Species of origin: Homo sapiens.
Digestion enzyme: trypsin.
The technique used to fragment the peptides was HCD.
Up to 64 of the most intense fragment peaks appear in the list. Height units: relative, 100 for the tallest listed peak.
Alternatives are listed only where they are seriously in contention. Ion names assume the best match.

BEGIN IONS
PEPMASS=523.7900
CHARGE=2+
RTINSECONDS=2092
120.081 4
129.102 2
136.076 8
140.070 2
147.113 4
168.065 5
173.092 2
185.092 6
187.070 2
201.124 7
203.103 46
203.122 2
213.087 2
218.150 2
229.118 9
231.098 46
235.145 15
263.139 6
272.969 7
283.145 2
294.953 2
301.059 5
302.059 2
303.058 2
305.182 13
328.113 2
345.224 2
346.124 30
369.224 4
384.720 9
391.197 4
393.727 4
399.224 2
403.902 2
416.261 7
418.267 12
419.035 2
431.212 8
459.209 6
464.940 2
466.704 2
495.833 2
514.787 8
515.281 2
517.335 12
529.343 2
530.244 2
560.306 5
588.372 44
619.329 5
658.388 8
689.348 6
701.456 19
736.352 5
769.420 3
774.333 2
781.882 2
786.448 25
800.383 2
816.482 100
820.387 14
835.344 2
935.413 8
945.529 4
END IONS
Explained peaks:
129.10 → y1-H2O
147.11 → y1
201.12 → y2-NH3
203.10 → a2
213.09 → b2-H2O
218.15 → y2
229.12 → internal DI
231.10 → b2
305.18 → y3
328.11 → b3-H2O
346.12 → b3
399.22 → internal DIAV
418.27 → y4
431.21 → a4
459.21 → b4
514.79 → prec-H2O++
515.28 → prec-NH3++
517.34 → y5
530.24 → b5
588.37 → y6
701.46 → y7
816.48 → y8
945.53 → y9
Call: TQ[+0.9840]DIAVISAK
Probability correct: 99%
Modified residues: deamidation on Q2
Precursor mass error: -0.1 ppm
Share of listed intensity explained: 66%
Bonds covered: 9 of 9